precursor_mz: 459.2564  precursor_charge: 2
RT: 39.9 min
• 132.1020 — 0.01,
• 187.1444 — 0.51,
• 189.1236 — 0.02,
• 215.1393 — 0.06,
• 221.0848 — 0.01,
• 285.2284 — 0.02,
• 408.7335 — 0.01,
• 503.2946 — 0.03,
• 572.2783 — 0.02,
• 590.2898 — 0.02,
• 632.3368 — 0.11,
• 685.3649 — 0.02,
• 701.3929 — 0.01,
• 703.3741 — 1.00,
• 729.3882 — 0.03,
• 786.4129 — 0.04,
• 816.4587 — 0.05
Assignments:
y(7) 703.37
a(2) 187.14
y(6) 632.34
b(2) 215.14
y(8) 816.46
b(8) 786.41
y(5) 503.29
b(7) 729.39
y(7)-18 685.36
y(2) 189.12
a(7) 701.39
y(8)^2+ 408.73
y(1) 132.10
Call: TLAERSAGL (very high)
Calculated monoisotopic mass: 916.4978 Da | Precursor error: +0.5 ppm | Share of listed intensity explained: 96% | Bonds covered: 6 of 8 | Source protein: Serpin H1 (SERPINH1, P50454) | Protein positions: 42-50 | Organism: Homo sapiens | Precursor neutral mass: 916.498 Da | Order taken from the database: R5-A7

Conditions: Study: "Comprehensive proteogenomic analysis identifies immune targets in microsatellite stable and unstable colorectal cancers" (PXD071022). The analysed material came from Homo sapiens. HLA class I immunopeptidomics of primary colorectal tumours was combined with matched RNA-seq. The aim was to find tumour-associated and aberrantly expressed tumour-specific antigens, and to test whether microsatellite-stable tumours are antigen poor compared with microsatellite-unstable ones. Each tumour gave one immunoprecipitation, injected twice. Data were acquired on peptides that had not been treated with a protease. Data acquired on Orbitrap Ascend.